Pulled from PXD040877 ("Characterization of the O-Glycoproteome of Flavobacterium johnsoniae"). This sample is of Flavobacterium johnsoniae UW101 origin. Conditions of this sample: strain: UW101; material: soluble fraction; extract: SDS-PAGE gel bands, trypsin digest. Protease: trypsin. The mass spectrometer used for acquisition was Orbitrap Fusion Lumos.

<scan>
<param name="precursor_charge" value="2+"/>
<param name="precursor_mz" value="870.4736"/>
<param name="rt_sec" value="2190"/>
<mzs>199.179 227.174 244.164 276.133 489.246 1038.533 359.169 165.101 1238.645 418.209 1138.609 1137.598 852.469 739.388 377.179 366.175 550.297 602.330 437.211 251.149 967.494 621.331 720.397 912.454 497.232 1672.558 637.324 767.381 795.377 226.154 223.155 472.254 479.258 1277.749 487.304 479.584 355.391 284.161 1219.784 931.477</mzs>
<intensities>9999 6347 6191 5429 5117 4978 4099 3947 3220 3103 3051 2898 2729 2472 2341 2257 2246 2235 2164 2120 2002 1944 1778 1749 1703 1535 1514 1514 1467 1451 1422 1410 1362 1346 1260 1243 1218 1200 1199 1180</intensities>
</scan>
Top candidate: IIFQTVADLHIAC[Propionamide]PK
Confidence in the match: fairly high, 90%
Not ruled out: none in contention
Modifications: propionamide on C13; Elemental formula: C80H130N20O21S; Calculated mass: 1738.9440 Da; Share of listed intensity explained: 72%; Cleavages seen: 11 of 14; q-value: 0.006; Source protein: Amidophosphoribosyltransferase (Fjoh_1130, A5FKV7); Residues: 582-596; Species: Flavobacterium johnsoniae; Order not fixed by the main ion series: F3-Q4, P14-K15
Marked peaks: y2 at 244.16 | y3 at 418.21 | y4 at 489.25 | y5 at 602.33 | y6 at 739.39 | y7 at 852.47 | y8 at 967.49 | y9 at 1038.53 | y10 at 1137.60 | y11 at 1238.65 | b2 at 227.17 | b10 at 1138.61 | y2-18 at 226.15 | a2 at 199.18 | internal LH-28 at 223.16 | internal LH at 251.15 | internal FQ at 276.13 | internal IAC[Propionamide] at 359.17 | internal DLH at 366.18 | internal FQT at 377.18 | internal ADLH at 437.21 | internal DLHI at 479.26